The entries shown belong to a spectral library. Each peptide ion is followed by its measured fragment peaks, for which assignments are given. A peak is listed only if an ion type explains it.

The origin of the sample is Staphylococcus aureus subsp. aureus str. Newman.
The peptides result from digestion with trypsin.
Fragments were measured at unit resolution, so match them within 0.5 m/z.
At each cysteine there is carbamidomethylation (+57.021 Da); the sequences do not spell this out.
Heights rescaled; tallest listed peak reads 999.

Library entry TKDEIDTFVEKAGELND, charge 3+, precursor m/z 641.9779
mz:248.17 ab:122 "y2"; mz:466.84 ab:147 "b8-H2O(2+)";
mz:522.02 ab:178 "b14(3+)"; mz:525.35 ab:357 "b9(2+)";
mz:618.47 ab:425 "y6"; mz:718.01 ab:555 "b13(2+)";
mz:773.52 ab:301 "b14-H2O(2+)"; mz:782.47 ab:668 "b14(2+)";
mz:838.95 ab:999 "b15(2+)"; mz:875.42 ab:728 "y8";
mz:895.87 ab:589 "b16(2+)"; mz:950.58 ab:296 "b8";
mz:974.63 ab:111 "y9"; mz:1031.65 ab:105 "b9-H2O";
mz:1049.60 ab:174 "b9"; mz:1178.78 ab:114 "b10"
ID confidence: very strong, 99%

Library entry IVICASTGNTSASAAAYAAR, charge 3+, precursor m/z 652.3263
mz:213.27 ab:92 "b2"; mz:246.23 ab:78 "y2";
mz:317.18 ab:121 "y3"; mz:326.22 ab:91 "b3";
mz:480.29 ab:613 "y4"; mz:481.32 ab:79 "y4 M+1";
mz:486.16 ab:148 "b4"; mz:551.32 ab:648 "y5";
mz:622.47 ab:999 "y6"; mz:632.06 ab:331 "b13(2+)";
mz:658.52 ab:353 "b14-H2O(2+)"; mz:693.64 ab:430 "y7";
mz:694.61 ab:105 "y7 M+1"; mz:702.87 ab:490 "b15(2+)";
mz:729.70 ab:195 "b16-H2O(2+)"; mz:738.40 ab:465 "b16(2+)";
mz:745.50 ab:119 "b7"; mz:780.55 ab:504 "y8";
mz:781.60 ab:107 "y8 M+1"; mz:815.81 ab:178 "y17(2+)";
mz:820.25 ab:379 "b17(2+)"; mz:851.57 ab:250 "y9";
mz:855.69 ab:467 "b18(2+)"; mz:863.27 ab:263 "y18-H2O(2+)";
mz:872.11 ab:147 "y18(2+)"; mz:916.59 ab:134 "b9";
mz:920.49 ab:69 "y10-H2O"; mz:938.60 ab:131 "y10";
mz:1017.51 ab:64 "b10"; mz:1018.63 ab:38 "b10 M+1";
mz:1086.62 ab:65 "b11-H2O"; mz:1157.67 ab:40 "b12-H2O";
mz:1175.76 ab:48 "b12"; mz:1244.62 ab:54 "b13-H2O"
ID confidence: very strong, 99%

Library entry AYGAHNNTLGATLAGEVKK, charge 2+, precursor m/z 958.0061
mz:374.32 ab:261 "y3"; mz:472.40 ab:244 "a5";
mz:500.32 ab:334 "b5"; mz:614.40 ab:223 "b6";
mz:631.52 ab:359 "y6"; mz:728.51 ab:189 "b7";
mz:744.56 ab:358 "y7"; mz:777.17 ab:999 "y15(2+)";
mz:812.61 ab:587 "y16(2+)"; mz:841.21 ab:881 "y17(2+)";
mz:845.69 ab:731 "y8"; mz:942.51 ab:467 "b9";
mz:973.76 ab:814 "y10"; mz:999.58 ab:223 "b10";
mz:1053.72 ab:184 "b11-NH3"; mz:1070.67 ab:505 "b11";
mz:1086.80 ab:606 "y11"; mz:1154.65 ab:209 "b12-NH3";
mz:1171.76 ab:174 "b12"; mz:1187.91 ab:350 "y12";
mz:1284.91 ab:443 "b13 or y13-NH3"; mz:1302.02 ab:484 "y13";
mz:1302.89 ab:181 "y13 M+1"; mz:1355.81 ab:431 "b14";
mz:1399.01 ab:162 "y14-NH3"; mz:1416.05 ab:696 "y14";
mz:1417.02 ab:161 "y14 M+1"; mz:1541.91 ab:431 "b16";
mz:1641.11 ab:499 "b17"
ID confidence: very strong, 99%